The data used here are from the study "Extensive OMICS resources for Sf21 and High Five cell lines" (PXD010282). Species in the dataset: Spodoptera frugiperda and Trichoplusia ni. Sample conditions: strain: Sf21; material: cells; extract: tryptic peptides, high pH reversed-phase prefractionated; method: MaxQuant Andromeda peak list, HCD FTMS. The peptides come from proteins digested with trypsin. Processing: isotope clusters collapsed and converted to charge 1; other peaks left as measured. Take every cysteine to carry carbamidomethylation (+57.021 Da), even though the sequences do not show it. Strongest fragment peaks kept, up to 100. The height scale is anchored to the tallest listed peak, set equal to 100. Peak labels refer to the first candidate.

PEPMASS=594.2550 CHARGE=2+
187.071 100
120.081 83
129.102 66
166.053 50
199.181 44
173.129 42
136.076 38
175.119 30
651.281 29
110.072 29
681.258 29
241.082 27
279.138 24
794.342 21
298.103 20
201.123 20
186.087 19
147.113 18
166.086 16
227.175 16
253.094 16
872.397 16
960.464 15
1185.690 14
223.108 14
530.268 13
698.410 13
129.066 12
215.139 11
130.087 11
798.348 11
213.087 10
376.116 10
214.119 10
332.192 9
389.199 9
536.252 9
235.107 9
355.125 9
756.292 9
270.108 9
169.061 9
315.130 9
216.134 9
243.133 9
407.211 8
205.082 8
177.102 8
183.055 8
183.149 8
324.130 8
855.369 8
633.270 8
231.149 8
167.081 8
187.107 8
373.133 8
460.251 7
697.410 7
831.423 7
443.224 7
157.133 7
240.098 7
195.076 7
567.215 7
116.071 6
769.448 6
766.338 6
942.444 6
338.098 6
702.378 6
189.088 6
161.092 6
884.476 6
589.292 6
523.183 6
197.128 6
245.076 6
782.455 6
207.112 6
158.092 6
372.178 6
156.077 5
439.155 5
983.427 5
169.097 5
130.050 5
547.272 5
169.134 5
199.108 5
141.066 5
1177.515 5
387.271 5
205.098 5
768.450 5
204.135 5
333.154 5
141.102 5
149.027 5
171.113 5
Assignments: immonium F = 120.081, y2-H2O = 187.071, y2 = 205.082, y3-H2O = 315.130, internal FGQ = 333.154, y4-NH3 = 373.133, internal MED = 376.116, b3-H2O = 389.199, b3 = 407.211, internal FMED = 523.183, b4 = 536.252, b5-H2O = 633.270, b5 = 651.281, b6 = 798.348, b7 = 855.369, b8 = 983.427
Top candidate: KFMEDFGQEG
Probability: 0.99
Mods: none
Molecular formula: C52H74N12O18S
Calculated mass: 1186.4965 Da
Matched intensity: 24%
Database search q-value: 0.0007
Observed mass: 1186.495 Da
Order taken from the database: K1-M3, E9-G10